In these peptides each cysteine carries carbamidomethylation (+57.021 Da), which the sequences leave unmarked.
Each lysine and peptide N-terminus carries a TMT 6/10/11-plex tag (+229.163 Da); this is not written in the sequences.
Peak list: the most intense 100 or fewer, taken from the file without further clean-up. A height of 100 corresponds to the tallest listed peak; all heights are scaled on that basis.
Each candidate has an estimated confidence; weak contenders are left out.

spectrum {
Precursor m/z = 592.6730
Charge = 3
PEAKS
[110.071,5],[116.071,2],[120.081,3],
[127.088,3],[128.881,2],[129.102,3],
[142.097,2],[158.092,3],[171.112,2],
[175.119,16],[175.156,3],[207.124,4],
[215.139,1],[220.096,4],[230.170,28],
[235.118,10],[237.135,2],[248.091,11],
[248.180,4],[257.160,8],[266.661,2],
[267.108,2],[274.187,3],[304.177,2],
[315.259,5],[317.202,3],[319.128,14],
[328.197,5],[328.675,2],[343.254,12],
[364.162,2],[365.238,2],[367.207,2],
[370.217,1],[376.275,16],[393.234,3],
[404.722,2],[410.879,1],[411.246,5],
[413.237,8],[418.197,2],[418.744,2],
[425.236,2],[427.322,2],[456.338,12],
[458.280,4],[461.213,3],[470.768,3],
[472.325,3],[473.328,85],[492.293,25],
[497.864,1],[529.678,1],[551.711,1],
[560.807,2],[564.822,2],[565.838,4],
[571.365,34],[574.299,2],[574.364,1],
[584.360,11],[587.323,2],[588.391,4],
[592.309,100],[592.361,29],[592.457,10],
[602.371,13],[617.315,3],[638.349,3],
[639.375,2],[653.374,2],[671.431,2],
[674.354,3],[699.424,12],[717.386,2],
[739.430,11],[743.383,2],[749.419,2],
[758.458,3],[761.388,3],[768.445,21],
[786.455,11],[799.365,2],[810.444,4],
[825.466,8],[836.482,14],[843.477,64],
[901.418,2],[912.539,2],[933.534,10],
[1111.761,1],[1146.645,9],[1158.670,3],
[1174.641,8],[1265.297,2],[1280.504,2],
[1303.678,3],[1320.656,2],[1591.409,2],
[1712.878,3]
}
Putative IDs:
1. LIDQSGPPHEPK (almost certain, 99%)
Elemental formula: C74[13C]8H132N18[15N]2O23
Calculated mass: 1774.9983 Da
Mass error: -0.7 ppm
Matched intensity: 54%
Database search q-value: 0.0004
Protein's organism: Mus musculus
Observed mass: 1774.997 Da
Residues whose order the peaks leave open: none
Peak assignments: y2 (473.328); b6 (843.477); b3 (571.365); cleaved tag (230.170); b5-18 (768.445); y1 (376.275); y5 (836.482); y3 (602.371); b2 (456.338); b1 (343.254); b4 (699.424); b5 (786.455); y3-18 (584.360); y4 (739.430); int PH (235.118); y6 (933.534); a9 (1146.645); b9 (1174.641); b6-18 (825.466); a1 (315.259); imm. H (110.071); int PH-28 (207.124); a5 (758.458); b10 (1303.678); int PPHE (461.213); y5^2+ (418.744); y11^2+ (717.386); int HE (267.108); a4 (671.431); int PHE (364.162); y4^2+ (370.217)

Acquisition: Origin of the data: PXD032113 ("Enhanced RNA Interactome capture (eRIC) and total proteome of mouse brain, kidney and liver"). The origin of the sample is Mus musculus. The sample: strain: C57BL/6J; genotype: wild type. Proteins were subjected to digestion with trypsin. The instrument was Orbitrap Fusion Lumos.